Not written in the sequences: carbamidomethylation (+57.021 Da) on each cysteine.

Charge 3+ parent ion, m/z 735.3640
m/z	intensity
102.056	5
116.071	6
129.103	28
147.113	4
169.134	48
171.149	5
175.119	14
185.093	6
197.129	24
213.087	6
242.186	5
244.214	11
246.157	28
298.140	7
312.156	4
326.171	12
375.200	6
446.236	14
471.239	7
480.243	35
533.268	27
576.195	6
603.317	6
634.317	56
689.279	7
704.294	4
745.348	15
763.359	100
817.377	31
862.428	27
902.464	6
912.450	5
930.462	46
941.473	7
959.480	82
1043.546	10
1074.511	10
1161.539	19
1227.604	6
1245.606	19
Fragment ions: y1 at 175.12; y2 at 246.16; y3 at 375.20; y4 at 446.24; y5 at 533.27; y6 at 634.32; y7 at 763.36; y8 at 862.43; y9 at 959.48; y9(2+) at 480.24; y10 at 1074.51; y11 at 1161.54; b2 at 242.19; b7 at 817.38; b8 at 930.46; b9 at 1043.55; b11 at 1245.61; y7-H2O at 745.35; y9-H2O at 941.47; y9-H2O(2+) at 471.24; b8-H2O at 912.45; b11-H2O at 1227.60; a8 at 902.46; internal PV-CO at 169.13; internal DP-CO at 185.09; internal PV at 197.13; internal DP at 213.09; internal DPV at 312.16; internal PVE at 326.17; imm(E) at 102.06
Best candidate: IKMEEDALLSDPVETSAEAR 0.99
Modified residues: none; Molecular formula: C92H154N24O36S; Theoretical neutral mass: 2203.0678 Da; Bond coverage: 14 of 19; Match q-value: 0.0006; Precursor neutral mass: 2203.070 Da; Residues the ladder does not order: I1-K2, M3-A7

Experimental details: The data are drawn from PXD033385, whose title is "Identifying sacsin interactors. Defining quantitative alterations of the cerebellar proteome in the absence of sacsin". Organisms in this study: Homo sapiens and Mus musculus. Sample conditions: strain: SH-SY5Y; material: SH-SY5Y cells differentiated into neurons; genotype: SACS knockout; treatment: anti-sacsin immunoprecipitation; extract: sacsin immunoprecipitation eluate; method: Q Exactive HF. Proteins were subjected to digestion with trypsin. Dissociation method: HCD.